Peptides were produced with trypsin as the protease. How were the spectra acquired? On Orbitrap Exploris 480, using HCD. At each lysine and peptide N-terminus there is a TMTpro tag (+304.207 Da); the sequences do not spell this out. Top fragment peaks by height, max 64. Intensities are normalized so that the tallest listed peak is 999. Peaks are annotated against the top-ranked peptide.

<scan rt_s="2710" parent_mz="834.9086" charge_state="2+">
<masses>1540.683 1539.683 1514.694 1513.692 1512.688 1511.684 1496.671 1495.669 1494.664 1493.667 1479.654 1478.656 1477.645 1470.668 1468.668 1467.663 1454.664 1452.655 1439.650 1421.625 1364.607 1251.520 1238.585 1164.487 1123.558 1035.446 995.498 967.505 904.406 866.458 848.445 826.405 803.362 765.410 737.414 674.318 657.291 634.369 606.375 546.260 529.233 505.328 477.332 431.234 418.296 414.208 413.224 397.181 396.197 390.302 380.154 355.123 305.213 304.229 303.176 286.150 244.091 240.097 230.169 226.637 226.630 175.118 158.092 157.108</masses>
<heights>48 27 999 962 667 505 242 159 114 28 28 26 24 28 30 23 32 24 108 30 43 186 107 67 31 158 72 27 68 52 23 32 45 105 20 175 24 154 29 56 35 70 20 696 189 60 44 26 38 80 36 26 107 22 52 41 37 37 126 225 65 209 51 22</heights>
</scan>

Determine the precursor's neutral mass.
Using (m/z − 1.00728) × 2, the mass is 1667.803 Da.

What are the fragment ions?
157.108 y1-H2O, 158.092 y1-NH3, 175.118 y1, 286.150 y2-NH3, 303.176 y2, 305.213 cleaved tag, 390.302 a1, 413.224 y3-H2O, 414.208 y3-NH3, 418.296 b1, 431.234 y3, 477.332 a2, 505.328 b2, 529.233 y4-NH3, 546.260 y4, 606.375 a3, 634.369 b3, 657.291 y5-NH3, 674.318 y5, 737.414 a4, 765.410 b4, 803.362 y6, 848.445 b5-H2O, 866.458 b5, 904.406 y7, 967.505 a6, 995.498 b6, 1035.446 y8, 1123.558 b7, 1164.487 y9, 1238.585 b8, 1251.520 y10

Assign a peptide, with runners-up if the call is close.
{"LSEMTEQDQQR": "99%"}

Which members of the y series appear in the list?
y1, y2, y3, y4, y5, y6, y7, y8, y9 and y10.

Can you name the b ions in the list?
b1, b2, b3, b4, b5, b6, b7 and b8.